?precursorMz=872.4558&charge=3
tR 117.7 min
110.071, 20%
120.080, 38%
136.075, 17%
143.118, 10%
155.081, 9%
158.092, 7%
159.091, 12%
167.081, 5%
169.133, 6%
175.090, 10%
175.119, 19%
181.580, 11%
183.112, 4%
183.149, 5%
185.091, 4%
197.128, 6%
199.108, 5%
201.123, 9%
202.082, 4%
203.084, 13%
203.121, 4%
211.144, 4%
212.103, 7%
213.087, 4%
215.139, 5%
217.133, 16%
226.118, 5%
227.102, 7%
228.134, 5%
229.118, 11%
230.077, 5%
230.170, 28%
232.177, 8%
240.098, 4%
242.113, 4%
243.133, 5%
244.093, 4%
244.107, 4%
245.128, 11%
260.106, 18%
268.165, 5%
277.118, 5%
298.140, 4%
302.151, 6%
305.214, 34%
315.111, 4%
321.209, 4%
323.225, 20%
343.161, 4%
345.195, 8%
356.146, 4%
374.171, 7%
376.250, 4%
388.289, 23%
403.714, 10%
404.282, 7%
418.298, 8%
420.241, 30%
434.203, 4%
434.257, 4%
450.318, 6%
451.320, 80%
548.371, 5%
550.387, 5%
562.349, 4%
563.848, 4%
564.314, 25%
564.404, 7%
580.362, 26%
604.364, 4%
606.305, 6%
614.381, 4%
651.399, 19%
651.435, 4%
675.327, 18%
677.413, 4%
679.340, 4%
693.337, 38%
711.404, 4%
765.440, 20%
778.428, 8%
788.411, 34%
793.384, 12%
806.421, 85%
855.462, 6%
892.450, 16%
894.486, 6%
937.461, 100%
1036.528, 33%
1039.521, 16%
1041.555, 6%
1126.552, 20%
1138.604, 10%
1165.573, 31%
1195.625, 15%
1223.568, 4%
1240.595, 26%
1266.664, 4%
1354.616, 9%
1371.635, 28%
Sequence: (+304.21)-N(+0.98)GESIMVELAAGPFENAEK(+304.21)
Est. probability: 99%
Other candidates: none close
Modified residues: a TMTpro tag on the N-terminus, deamidation on N1 and a TMTpro tag on K19 | Calculated mass: 2614.3446 Da | Share of listed intensity explained: 56% | Backbone bonds with an ion: 16 of 18 | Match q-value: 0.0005 | Observed mass: 2614.346 Da | Order not fixed by the main ion series: G2-E3, L9-A10
Fragment assignments:
m/z 120.080: imm(F)
m/z 155.081: internal-GP
m/z 183.112: internal-SI-H2O
m/z 201.123: internal-SI
m/z 215.139: internal-EL-CO
m/z 217.133: internal-PF-CO
m/z 226.118: internal-AGP
m/z 229.118: internal-VE
m/z 243.133: internal-EL
m/z 244.093: internal-EN
m/z 245.128: internal-PF
m/z 277.118: internal-FE
m/z 302.151: internal-GPF
m/z 305.214: tag ion
m/z 374.171: internal-PFE
m/z 420.241: b1
m/z 451.320: y1
m/z 562.349: y2-H2O
m/z 580.362: y2
m/z 606.305: b3
m/z 651.399: y3
m/z 675.327: b4-H2O
m/z 693.337: b4
m/z 765.440: y4
m/z 778.428: a5
m/z 788.411: b5-H2O
m/z 806.421: b5
m/z 894.486: y5
m/z 937.461: b6
m/z 1036.528: b7
m/z 1041.555: y6
m/z 1138.604: y7
m/z 1165.573: b8
m/z 1195.625: y8
m/z 1266.664: y9

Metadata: Derived from Mus musculus. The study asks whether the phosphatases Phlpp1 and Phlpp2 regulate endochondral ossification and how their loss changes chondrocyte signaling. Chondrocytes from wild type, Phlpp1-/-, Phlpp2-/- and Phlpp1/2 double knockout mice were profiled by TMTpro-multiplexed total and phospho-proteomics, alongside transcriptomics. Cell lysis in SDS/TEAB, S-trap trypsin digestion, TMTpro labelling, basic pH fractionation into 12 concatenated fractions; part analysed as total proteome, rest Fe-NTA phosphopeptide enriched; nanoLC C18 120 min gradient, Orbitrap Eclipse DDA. Sample conditions: material: chondrocytes; extract: total protein (unenriched); fraction: 08. The digesting enzyme was trypsin.